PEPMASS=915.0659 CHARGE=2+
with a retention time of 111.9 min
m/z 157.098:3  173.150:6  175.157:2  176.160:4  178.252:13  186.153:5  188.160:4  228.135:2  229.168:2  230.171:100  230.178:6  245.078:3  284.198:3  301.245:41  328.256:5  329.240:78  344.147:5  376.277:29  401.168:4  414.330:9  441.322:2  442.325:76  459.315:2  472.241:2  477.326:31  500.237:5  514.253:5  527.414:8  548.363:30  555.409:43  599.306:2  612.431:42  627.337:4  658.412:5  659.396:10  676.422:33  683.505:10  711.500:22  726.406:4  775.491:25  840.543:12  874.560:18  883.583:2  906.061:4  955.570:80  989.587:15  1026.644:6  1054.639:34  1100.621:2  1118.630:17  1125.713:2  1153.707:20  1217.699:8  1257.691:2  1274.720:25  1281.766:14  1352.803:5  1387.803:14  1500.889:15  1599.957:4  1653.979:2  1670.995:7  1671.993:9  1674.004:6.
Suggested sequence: (+229.16)-VLLGVEDVVQATK(+229.16) (confidence 0.99)
Modifications: a TMT 6/10/11-plex tag on the N-terminus and a TMT 6/10/11-plex tag on K13; Formula: C77[13C]8H147N17[15N]2O24; Theoretical neutral mass: 1828.1075 Da; Cleavages seen: 12 of 12; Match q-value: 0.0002; Taxon: Desulfitobacterium hafniense; Residues whose order the peaks leave open: none
Assignments: 157.10: int. GV, 228.14: int. VQ, 230.17: tag ion, 245.08: int. ED, 284.20: int. LLG, 301.25: a1, 329.24: b1, 344.15: int. VED, 376.28: y1, 401.17: int. GVED, 414.33: a2, 442.33: b2, 459.32: y2-18, 477.33: y2, 527.41: a3, 548.36: y3, 555.41: b3, 612.43: b4, 658.41: y4-18, 659.40: y4-17, 676.42: y4, 683.51: a5, 711.50: b5, 775.49: y5, 840.54: b6, 874.56: y6, 906.06: precursor-18^2+, 955.57: b7, 989.59: y7, 1026.64: a8, 1054.64: b8, 1100.62: y8-18, 1118.63: y8, 1125.71: a9, 1153.71: b9, 1217.70: y9, 1257.69: y10-17, 1274.72: y10, 1281.77: b10, 1352.80: b11, 1387.80: y11, 1500.89: y12

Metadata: The sample is from Desulfitobacterium hafniense DCB-2. Sample conditions: strain: DCB-2; material: cells; extract: OFF-Gel peptide fraction; fraction: 02. Proteins were digested with trypsin. The measurements used Orbitrap Fusion Lumos as the mass spectrometer and HCD for fragmentation.